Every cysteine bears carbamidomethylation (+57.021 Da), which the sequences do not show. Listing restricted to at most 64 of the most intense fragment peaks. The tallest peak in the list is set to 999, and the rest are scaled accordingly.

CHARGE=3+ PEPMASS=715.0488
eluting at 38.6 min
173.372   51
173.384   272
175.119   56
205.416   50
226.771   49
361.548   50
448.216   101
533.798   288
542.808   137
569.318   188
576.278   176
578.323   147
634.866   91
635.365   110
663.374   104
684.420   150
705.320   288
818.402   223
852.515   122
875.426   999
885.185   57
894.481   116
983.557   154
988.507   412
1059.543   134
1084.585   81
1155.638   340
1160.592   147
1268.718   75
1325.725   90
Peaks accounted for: y1 175.12, y4 448.22, b10-H2O 2+ 533.80, b10 2+ 542.81, b11-H2O 2+ 569.32, y5 576.28, b11 2+ 578.32, b12 2+ 634.87, b12 2+ isotope 635.37, b13 2+ 663.37, b6 684.42, y6 705.32, y7 818.40, b8 852.52, y8 875.43, b9 983.56, y9 988.51, y10 1059.54, b10 1084.59, b11 1155.64, y11 1160.59, b12 1268.72, b13 1325.73
Candidates, best first:
#1 ILRPGFPAMTALGLEQSADR (prob. 99%)
Formula: C94H155N27O28S
Precursor mass error: -0.5 ppm
Matched intensity: 88%
Organism: Ferrimicrobium acidiphilum
Peptide ends: one end was not made by the enzyme

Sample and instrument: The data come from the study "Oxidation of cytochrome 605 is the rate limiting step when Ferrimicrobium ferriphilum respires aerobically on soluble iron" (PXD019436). The sample is from Ferrimicrobium acidiphilum DSM 19497. Protein cleavage by trypsin. The mass spectrometer used was Orbitrap Fusion, with HCD as the fragmentation method.